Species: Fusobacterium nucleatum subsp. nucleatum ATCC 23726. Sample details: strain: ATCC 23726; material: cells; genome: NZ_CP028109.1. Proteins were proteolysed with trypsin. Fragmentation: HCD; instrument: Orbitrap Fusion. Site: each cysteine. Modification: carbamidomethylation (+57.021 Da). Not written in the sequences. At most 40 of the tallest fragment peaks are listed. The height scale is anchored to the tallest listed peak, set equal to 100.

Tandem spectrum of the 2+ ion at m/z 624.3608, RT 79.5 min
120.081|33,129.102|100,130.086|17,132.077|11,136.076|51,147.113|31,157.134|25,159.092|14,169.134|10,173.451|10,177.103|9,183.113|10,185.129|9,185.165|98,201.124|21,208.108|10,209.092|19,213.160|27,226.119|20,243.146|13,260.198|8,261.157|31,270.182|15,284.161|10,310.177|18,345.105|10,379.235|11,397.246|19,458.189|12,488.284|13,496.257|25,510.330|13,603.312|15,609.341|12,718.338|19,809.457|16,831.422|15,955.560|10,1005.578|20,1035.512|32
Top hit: KNPVSLIWYK 99%
Elemental formula: C61H94N14O14
Theoretical neutral mass: 1246.7074 Da
Precursor error: -0.3 ppm
Share of listed intensity explained: 44%
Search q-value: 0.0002
Source protein: Glutamate--tRNA ligase (gltX, Q8RDZ8)
Protein positions: 261-270
Residues the ladder does not order: K1-N2, P3-V4, S5-L6
Peaks accounted for: 129.102 y1-18, 130.086 y1-17, 136.076 immonium Y, 147.113 y1, 159.092 immonium W, 226.119 b2-17, 243.146 b2, 284.161 internal-PVS, 310.177 y2, 397.246 internal-PVSL, 496.257 y3, 510.330 internal-PVSLI, 609.341 y4, 809.457 y6, 1005.578 y8